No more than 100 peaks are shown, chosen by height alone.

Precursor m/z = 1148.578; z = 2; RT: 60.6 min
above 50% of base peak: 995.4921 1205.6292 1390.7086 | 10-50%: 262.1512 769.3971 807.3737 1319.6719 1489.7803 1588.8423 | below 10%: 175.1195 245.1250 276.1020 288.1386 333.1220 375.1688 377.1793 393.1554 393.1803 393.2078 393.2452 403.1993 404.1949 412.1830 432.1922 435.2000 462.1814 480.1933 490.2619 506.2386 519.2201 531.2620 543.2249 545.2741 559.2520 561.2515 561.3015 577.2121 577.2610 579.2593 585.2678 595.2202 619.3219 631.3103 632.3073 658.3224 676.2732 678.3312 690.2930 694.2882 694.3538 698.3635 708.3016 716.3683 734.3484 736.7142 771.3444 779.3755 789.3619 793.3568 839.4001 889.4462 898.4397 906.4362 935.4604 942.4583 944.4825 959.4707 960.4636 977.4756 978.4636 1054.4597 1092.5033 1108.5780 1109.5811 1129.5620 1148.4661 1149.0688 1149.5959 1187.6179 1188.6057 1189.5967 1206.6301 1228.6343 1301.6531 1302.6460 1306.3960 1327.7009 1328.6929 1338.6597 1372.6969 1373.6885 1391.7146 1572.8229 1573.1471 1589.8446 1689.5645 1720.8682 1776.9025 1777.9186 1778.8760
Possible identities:
1) LDFGSGMVVANPIPEAHAIDSR (0.99)
Modified residues: none
Formula: C100H158N28O32S
Share of listed intensity explained: 84%
Bond coverage: 17 of 21
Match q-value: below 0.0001
Protein: Pseudouridine-5'-phosphate glycosidase (yeiN, A0A0B7GQT0)
Measured neutral mass: 2295.141 Da
Order not shown by the fragments: L1-S5
Labelled peaks: 175.1195: y1; 245.1250: y2-NH3; 262.1512: y2; 276.1020: int(SGM); 288.1386: int(GMV); 333.1220: int(GSGM); 375.1688: int(SGMV); 377.1793: y3; 435.2000: int(PEAH); 490.2619: y4; 506.2386: int(PEAHA); 559.2520: b6-H2O; 561.3015: y5; 577.2610: b6; 619.3219: int(PEAHAI); 690.2930: b7-H2O; 698.3635: y6; 708.3016: b7; 769.3971: y7; 779.3755: a8; 789.3619: b8-H2O; 807.3737: b8; 898.4397: y8; 906.4362: b9; 959.4707: b10-H2O; 977.4756: b10; 978.4636: y9-NH3; 995.4921: y9; 1108.5780: y10; 1109.5811: y10+i; 1187.6179: y11-H2O; 1188.6057: y11-NH3; 1205.6292: y11; 1206.6301: y11+i; 1301.6531: b13; 1302.6460: y12-NH3; 1319.6719: y12; 1372.6969: y13-H2O; 1373.6885: y13-H2O+i; 1390.7086: y13; 1391.7146: y13+i; 1489.7803: y14; 1588.8423: y15; 1589.8446: y15+i; 1776.9025: y17; 1777.9186: y17+i

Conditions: The protease here was trypsin. Spectra from Q Exactive.